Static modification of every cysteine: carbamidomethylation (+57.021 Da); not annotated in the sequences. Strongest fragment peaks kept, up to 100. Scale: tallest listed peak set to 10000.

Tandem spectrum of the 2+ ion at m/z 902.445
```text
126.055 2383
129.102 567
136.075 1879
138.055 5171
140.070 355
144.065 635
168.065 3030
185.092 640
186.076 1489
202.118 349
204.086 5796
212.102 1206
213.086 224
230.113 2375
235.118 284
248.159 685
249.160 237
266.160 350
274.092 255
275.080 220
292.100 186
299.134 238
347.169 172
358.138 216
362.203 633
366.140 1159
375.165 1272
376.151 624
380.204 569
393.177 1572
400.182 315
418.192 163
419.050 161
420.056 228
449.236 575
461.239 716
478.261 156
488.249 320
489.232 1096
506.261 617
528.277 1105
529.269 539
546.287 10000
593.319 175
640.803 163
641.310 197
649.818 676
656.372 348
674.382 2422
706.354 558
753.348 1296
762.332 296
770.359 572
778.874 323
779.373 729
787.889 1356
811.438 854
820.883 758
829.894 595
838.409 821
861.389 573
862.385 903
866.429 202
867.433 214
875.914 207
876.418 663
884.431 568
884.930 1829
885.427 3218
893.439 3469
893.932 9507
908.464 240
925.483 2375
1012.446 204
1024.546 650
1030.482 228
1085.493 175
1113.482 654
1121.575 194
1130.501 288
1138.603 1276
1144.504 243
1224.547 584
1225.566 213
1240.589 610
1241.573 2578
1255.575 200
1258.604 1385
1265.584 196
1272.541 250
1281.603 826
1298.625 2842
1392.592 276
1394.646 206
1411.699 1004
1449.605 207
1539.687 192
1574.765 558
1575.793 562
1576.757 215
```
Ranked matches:
#1 QTYICNVNHKPSNTK - confident
Mods: only the fixed ones
Formula: C76H122N24O25S
Monoisotopic mass: 1802.8734 Da
Explained intensity: 66%
Backbone bonds with an ion: 13 of 14
Order taken from the database: T14-K15
Ions assigned:
ion	m/z
y(2)	248.159
y(3)	362.203
y(4)	449.236
y(5)	546.287
y(6)	674.382
y(7)	811.438
y(8)	925.483
y(9)	1024.546
y(10)	1138.603
y(11)	1298.625
y(11)(2+)	649.818
y(12)	1411.699
y(12)(2+)	706.354
y(13)	1574.765
y(13)(2+)	787.889
y(14)(2+)	838.409
b(2)	230.113
b(3)	393.177
b(4)	506.261
b(9)	1130.501
b(10)	1258.604
b(13)(2+)	778.874
y(1)-H2O	129.102
y(5)-H2O	528.277
y(5)-NH3	529.269
y(6)-H2O	656.372
y(8)-NH3	908.464
y(10)-NH3	1121.575
y(11)-NH3	1281.603
y(11)-H2O(2+)	640.803
y(11)-NH3(2+)	641.310
y(13)-NH3(2+)	779.373
y(14)-NH3(2+)	829.894
b(2)-H2O	212.102
b(2)-NH3	213.086
b(3)-H2O	375.165
b(3)-NH3	376.151
b(4)-H2O	488.249
b(4)-NH3	489.232
b(6)-H2O	762.332
b(7)-H2O	861.389
b(7)-NH3	862.385
b(9)-NH3	1113.482
b(10)-H2O	1240.589
b(10)-NH3	1241.573
b(13)-NH3	1539.687
b(13)-NH3(2+)	770.359
b(14)-NH3(2+)	820.883
a(2)	202.118
a(4)	478.261
p-H2O(2+)	893.439
p-NH3(2+)	893.932
int. PS	185.092
int. HK	266.160
int. CN	275.080
int. PSN	299.134
int. NHK	380.204
int. PSNT	400.182
immonium Y	136.075

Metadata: Derived from Homo sapiens. Experimental condition: material: serum antibodies; extract: desmoglein affinity-purified (bound) fraction; method: LC-MS/MS, Q Exactive Plus. MS/MS fragmentation: HCD.